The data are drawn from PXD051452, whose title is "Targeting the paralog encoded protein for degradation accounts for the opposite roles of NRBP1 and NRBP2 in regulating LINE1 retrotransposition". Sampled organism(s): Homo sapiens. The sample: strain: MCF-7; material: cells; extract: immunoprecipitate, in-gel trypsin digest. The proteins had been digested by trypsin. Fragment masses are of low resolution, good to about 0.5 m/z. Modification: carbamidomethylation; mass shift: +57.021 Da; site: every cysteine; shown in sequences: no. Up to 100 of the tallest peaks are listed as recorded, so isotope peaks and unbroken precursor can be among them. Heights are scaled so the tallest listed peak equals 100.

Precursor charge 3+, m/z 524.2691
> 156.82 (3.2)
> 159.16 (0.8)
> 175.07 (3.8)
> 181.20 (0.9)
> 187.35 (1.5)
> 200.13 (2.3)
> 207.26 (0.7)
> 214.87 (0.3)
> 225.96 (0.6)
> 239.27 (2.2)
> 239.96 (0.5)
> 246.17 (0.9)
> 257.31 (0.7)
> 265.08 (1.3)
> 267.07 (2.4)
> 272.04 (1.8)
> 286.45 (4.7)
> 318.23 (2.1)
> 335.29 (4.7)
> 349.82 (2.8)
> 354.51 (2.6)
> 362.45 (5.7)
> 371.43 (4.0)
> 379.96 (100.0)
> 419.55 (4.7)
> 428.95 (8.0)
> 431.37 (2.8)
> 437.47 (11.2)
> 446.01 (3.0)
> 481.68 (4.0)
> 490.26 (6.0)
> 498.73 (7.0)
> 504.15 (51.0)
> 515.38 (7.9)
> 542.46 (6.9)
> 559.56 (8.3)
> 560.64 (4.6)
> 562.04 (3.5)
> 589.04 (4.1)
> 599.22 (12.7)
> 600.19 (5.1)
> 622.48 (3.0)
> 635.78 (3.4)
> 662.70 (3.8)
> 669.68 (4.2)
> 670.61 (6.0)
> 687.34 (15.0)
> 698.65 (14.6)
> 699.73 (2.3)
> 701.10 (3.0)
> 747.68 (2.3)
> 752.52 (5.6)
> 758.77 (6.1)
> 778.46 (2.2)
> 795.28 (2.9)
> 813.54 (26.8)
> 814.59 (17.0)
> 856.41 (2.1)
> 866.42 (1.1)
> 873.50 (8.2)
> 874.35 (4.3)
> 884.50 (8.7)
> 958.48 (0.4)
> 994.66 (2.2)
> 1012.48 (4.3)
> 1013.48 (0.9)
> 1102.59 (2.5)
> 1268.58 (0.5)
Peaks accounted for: 431.37 -> y3 | 559.56 -> y4 | 379.96 -> y6++ | 873.50 -> y7 | 437.47 -> y7++ | 622.48 -> y11++ | 599.22 -> b5 | 698.65 -> b6 | 349.82 -> b6++ | 813.54 -> b7 | 884.50 -> b8 | 1012.48 -> b9 | 542.46 -> y4-NH3 | 994.66 -> b9-H2O | 687.34 -> y5 or y12++ | 600.19 -> b5 isotope | 699.73 -> b6 isotope | 814.59 -> b7 isotope | 874.35 -> y7 isotope | 1013.48 -> b9 isotope
Best hit: (ac)-REEAAVDAQQQKR [moderate, 80%]; else something unlisted [very weak, 20%]